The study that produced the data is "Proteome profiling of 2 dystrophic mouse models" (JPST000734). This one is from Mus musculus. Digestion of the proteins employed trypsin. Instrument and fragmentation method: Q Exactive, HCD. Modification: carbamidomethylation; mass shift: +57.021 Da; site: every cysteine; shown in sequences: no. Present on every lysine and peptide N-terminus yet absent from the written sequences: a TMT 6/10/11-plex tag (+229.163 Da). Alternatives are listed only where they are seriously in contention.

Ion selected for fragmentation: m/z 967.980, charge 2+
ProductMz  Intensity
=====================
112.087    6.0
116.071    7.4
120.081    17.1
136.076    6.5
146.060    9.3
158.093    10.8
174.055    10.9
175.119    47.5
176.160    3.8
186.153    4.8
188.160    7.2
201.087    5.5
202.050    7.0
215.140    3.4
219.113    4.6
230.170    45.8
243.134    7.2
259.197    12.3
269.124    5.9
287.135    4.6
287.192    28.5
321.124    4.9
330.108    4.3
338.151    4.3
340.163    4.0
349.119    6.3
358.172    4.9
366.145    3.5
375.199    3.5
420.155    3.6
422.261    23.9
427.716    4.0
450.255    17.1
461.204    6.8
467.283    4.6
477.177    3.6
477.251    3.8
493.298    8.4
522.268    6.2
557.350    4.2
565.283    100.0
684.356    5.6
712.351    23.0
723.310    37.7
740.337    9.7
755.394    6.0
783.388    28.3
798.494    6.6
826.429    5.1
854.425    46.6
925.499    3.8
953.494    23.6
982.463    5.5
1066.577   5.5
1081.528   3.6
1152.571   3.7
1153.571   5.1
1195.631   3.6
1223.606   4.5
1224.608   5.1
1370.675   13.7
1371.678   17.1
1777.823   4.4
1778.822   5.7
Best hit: GYDFAAVLEW(diox)FAER [90%]
PTMs: dioxidation on W10; Intensity explained: 83%; Bond coverage: 12 of 13; Precursor neutral mass: 1933.945 Da; Stretches of unproven order: A12-E13
Fragment ions: 175.119 = y1; 375.199 = y3; 522.268 = y4; 740.337 = y5; 982.463 = y7; 1081.528 = y8; 1152.571 = y9; 1223.606 = y10; 1370.675 = y11; 287.192 = b1; 450.255 = b2; 565.283 = b3; 712.351 = b4; 783.388 = b5; 854.425 = b6; 953.494 = b7; 1066.577 = b8; 1195.631 = b9; 158.093 = y1-NH3; 287.135 = y2-NH3; 358.172 = y3-NH3; 723.310 = y5-NH3; 259.197 = a1; 422.261 = a2; 684.356 = a4; 755.394 = a5; 826.429 = a6; 925.499 = a7; 201.087 = int(AE); 215.140 = int(LE-CO); 219.113 = int(FA); 243.134 = int(LE); 338.151 = int(W(diox)F-CO); 366.145 = int(W(diox)F); 461.204 = int(LEW(diox)); 112.087 = immonium R-NH3; 120.081 = immonium F; 136.076 = immonium Y; 230.170 = cleaved tag; 1153.571 = y9 isotope; 1224.608 = y10 isotope; 1371.678 = y11 isotope